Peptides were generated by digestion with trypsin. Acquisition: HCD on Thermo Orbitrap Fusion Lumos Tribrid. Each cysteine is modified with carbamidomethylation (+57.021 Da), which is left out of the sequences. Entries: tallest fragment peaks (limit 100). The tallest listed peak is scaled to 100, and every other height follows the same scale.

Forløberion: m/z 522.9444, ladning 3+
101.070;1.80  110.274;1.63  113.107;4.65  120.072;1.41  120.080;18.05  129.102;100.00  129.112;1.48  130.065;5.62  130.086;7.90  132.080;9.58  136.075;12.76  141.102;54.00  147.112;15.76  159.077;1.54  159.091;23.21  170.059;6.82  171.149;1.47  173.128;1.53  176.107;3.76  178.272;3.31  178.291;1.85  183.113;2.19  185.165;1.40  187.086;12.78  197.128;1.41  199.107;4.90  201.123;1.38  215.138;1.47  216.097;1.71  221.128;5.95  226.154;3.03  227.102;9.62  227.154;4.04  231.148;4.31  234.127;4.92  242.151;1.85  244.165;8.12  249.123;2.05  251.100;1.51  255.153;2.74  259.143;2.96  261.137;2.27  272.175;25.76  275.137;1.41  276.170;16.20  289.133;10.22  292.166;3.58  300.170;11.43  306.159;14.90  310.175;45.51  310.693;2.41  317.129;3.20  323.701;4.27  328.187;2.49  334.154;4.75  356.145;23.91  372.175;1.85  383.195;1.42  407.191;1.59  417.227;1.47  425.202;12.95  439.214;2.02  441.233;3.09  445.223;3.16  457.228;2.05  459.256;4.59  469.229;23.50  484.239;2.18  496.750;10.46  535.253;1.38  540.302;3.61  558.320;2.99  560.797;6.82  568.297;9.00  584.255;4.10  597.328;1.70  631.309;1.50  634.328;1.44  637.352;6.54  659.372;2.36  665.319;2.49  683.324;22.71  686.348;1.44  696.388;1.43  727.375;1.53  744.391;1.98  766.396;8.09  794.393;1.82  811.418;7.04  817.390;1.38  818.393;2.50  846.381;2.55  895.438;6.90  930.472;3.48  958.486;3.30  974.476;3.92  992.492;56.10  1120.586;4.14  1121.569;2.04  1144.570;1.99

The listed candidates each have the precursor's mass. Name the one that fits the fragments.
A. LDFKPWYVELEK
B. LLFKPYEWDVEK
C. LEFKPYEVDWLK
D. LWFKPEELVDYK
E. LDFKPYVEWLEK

Final answer: D, LWFKPEELVDYK. Matched b and y ion counts: 2 for A, 2 for B, 3 for C, 14 for D and 4 for E.

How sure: very high, 99%
Identified fragments:
147.112 → y1
310.175 → y2
425.202 → y3
637.352 → y5
766.396 → y6
895.438 → y7
992.492 → y8
496.750 → y8(2+)
1120.586 → y9
560.797 → y9(2+)
634.328 → y10(2+)
727.375 → y11(2+)
300.170 → b2
930.472 → b7
129.102 → y1-H2O
130.086 → y1-NH3
292.166 → y2-H2O
407.191 → y3-H2O
439.214 → y7-H2O(2+)
974.476 → y8-H2O
328.187 → b5-NH3(2+)
457.228 → b7-NH3(2+)
272.175 → a2
356.145 → internal-PEE
372.175 → internal-EEL
469.229 → internal-PEEL
484.239 → internal-KPEE
568.297 → internal-PEELV
683.324 → internal-PEELVD
120.080 → imm. F
136.075 → imm. Y
159.091 → imm. W